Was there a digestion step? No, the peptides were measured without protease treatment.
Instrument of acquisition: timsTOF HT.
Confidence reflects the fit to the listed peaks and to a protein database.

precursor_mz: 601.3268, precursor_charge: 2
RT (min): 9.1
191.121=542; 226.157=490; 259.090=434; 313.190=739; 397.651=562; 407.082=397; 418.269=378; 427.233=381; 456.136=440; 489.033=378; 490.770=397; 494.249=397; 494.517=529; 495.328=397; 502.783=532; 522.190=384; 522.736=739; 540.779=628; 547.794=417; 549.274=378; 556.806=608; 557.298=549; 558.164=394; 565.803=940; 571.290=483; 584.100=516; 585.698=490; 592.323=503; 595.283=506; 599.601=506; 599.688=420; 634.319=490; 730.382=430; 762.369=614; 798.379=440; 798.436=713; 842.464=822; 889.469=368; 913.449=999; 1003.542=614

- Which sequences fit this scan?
  AQLKEEVDKAA (prob. 95%)

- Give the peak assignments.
  y8+ = 889.469, y10++ = 565.803, b3+ = 313.190, b7+ = 798.436, b8+ = 913.449, b10++ = 556.806, y10-NH3++ = 557.298, b10-H2O++ = 547.794, p-H2O++ = 592.323